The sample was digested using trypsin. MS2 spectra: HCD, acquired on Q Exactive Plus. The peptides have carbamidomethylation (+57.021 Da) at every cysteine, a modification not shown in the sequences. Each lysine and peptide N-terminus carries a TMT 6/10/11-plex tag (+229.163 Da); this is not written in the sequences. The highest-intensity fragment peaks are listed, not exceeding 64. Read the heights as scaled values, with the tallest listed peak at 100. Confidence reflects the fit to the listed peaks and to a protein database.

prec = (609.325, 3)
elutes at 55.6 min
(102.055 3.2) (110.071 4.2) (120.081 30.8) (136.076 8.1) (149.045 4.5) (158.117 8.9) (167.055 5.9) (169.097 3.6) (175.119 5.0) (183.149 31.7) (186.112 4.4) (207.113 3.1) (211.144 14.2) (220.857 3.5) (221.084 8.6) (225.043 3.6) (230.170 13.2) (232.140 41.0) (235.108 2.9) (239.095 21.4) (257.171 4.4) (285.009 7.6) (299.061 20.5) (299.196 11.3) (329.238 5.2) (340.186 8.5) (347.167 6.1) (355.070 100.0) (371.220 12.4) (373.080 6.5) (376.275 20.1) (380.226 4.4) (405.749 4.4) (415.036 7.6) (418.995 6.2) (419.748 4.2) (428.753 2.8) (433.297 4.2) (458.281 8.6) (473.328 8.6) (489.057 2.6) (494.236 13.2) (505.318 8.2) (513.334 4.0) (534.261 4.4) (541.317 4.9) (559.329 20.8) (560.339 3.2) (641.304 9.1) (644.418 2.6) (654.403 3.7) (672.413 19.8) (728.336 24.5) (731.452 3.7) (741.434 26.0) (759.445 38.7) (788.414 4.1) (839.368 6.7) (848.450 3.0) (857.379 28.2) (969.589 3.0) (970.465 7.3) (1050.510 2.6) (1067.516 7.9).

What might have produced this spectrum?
{"VETLSPIESFFDGR": "very high, 99%"}

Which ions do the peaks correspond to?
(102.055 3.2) [imm E] (110.071 4.2) [?] (120.081 30.8) [imm F] (136.076 8.1) [?] (149.045 4.5) [?] (158.117 8.9) [?] (167.055 5.9) [?] (169.097 3.6) [?] (175.119 5.0) [y1] (183.149 31.7) [int(PI-CO)] (186.112 4.4) [?] (207.113 3.1) [int(SF-CO)] (211.144 14.2) [int(PI)] (220.857 3.5) [?] (221.084 8.6) [?] (225.043 3.6) [?] (230.170 13.2) [intact tag] (232.140 41.0) [y2] (235.108 2.9) [int(SF)] (239.095 21.4) [?] (257.171 4.4) [?] (285.009 7.6) [?] (299.061 20.5) [?] (299.196 11.3) [?] (329.238 5.2) [b1] (340.186 8.5) [int(PIE)] (347.167 6.1) [y3] (355.070 100.0) [?] (371.220 12.4) [?] (373.080 6.5) [?] (376.275 20.1) [?] (380.226 4.4) [?] (405.749 4.4) [?] (415.036 7.6) [?] (418.995 6.2) [?] (419.748 4.2) [?] (428.753 2.8) [?] (433.297 4.2) [?] (458.281 8.6) [b2] (473.328 8.6) [?] (489.057 2.6) [?] (494.236 13.2) [y4] (505.318 8.2) [?] (513.334 4.0) [?] (534.261 4.4) [y9^2] (541.317 4.9) [b3-H2O] (559.329 20.8) [b3] (560.339 3.2) [?] (641.304 9.1) [y5] (644.418 2.6) [a4] (654.403 3.7) [b4-H2O] (672.413 19.8) [b4] (728.336 24.5) [y6] (731.452 3.7) [a5] (741.434 26.0) [b5-H2O] (759.445 38.7) [b5] (788.414 4.1) [?] (839.368 6.7) [y7-H2O] (848.450 3.0) [?] (857.379 28.2) [y7] (969.589 3.0) [b7] (970.465 7.3) [y8] (1050.510 2.6) [?] (1067.516 7.9) [y9].